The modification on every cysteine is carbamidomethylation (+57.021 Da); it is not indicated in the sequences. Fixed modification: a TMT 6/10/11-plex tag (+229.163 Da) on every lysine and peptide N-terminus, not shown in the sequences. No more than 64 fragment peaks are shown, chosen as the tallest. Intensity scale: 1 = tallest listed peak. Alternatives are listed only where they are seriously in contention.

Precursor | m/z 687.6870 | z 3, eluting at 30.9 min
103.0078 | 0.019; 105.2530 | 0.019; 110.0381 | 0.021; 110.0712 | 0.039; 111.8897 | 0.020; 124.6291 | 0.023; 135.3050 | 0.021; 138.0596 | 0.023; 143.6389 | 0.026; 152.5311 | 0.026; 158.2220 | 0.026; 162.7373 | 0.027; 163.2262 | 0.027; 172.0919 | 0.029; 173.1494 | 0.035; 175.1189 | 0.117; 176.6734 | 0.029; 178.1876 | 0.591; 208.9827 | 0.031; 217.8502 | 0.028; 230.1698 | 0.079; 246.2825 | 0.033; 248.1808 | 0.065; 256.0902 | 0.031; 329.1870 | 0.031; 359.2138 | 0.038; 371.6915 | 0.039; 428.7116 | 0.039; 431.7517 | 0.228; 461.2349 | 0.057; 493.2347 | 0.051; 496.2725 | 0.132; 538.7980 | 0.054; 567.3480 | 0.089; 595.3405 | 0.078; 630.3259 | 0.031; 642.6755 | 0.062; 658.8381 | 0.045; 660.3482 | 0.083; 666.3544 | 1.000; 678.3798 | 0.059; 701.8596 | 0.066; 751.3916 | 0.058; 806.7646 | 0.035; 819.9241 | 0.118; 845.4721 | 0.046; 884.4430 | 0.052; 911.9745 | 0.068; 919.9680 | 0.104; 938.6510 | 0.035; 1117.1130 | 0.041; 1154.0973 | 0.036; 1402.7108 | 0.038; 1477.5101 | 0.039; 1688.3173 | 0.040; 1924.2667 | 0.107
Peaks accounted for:
175.12: y1 +R
431.75: y5++
538.80: y7++ +VD
660.35: y9++ +NE
359.21: b1 +E
496.27: b2 +H
595.34: b3 +V
371.69: b4++ +M[Oxidation]
428.71: b5++ +N
493.23: b6++ +E
845.47: y5-NH3
1402.71: y10-CH4SO
678.38: b4-CH4SO
567.35: a3
666.35: precursor-CH4SO+++
110.07: imm(H)
230.17: tag ion
Candidate: EHVM[Oxidation]NEVDTNKDR, probability 99%
Mods: oxidation on M4; Molecular formula: C79[13C]8H143N23[15N]2O30S; Cleavages seen: 8 of 12; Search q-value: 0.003; Taxon: Homo sapiens; Order taken from the database: V7-D8, T9-D12

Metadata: Sample source (organism): Homo sapiens. The peptides result from digestion with trypsin. Instrument: Q Exactive, HCD.